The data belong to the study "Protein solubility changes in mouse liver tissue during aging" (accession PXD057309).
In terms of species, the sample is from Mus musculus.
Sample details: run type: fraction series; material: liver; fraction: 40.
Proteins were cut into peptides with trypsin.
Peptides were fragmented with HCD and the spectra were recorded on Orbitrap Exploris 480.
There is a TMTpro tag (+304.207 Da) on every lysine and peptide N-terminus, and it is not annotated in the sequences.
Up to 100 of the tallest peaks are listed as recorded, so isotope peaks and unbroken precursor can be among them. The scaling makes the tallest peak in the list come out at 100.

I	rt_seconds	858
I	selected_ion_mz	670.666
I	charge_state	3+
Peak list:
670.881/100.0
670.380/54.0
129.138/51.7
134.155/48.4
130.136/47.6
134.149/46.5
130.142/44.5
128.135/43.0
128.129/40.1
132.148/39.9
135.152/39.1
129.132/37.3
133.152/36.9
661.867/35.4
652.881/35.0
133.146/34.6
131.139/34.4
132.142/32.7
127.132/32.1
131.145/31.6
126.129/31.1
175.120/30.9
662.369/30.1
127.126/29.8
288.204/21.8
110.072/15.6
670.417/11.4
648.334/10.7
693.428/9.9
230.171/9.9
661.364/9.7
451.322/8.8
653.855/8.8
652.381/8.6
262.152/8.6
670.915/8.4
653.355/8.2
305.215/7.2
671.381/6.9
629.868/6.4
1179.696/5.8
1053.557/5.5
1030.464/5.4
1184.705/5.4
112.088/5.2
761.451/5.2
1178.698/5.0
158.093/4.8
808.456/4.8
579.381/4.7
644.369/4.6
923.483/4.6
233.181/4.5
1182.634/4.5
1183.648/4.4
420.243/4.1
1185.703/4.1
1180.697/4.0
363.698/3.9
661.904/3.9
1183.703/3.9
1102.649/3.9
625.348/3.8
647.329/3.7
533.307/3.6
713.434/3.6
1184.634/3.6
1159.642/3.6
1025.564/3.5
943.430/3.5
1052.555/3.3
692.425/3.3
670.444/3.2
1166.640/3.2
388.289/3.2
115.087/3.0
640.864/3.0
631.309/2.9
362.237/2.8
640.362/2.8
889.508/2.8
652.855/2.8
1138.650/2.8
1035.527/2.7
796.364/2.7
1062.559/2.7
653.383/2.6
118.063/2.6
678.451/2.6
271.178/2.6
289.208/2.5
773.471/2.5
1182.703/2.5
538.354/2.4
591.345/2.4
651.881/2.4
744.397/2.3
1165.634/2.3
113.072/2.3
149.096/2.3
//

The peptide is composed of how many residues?
Length: 16 residues.

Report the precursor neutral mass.
Using (m/z − 1.00728) × 3, the mass is 2008.976 Da.

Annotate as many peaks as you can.
H immonium	110.07
R-NH3 immonium	112.09
reporter ion	126.13
reporter ion	127.13
reporter ion	127.13
reporter ion	128.13
reporter ion	128.14
reporter ion	129.13
reporter ion	129.14
reporter ion	130.14
reporter ion	130.14
reporter ion	131.14
reporter ion	131.15
reporter ion	132.14
reporter ion	132.15
reporter ion	133.15
reporter ion	133.15
reporter ion	134.15
reporter ion	134.16
reporter ion	135.15
y1-NH3+	158.09
y1+	175.12
y2+	262.15
tag ion	305.22
b1+	362.24
b5-H2O++	363.70
b5+	744.40
y7+	796.36
y8+	943.43
y9+	1030.46

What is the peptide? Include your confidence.
GHSASVHSFAFSNDSR (secure)

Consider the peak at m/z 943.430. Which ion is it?
For m/z 943.430, the assignment is y8+: the last 8 residues (FAFSNDSR), charge 1+.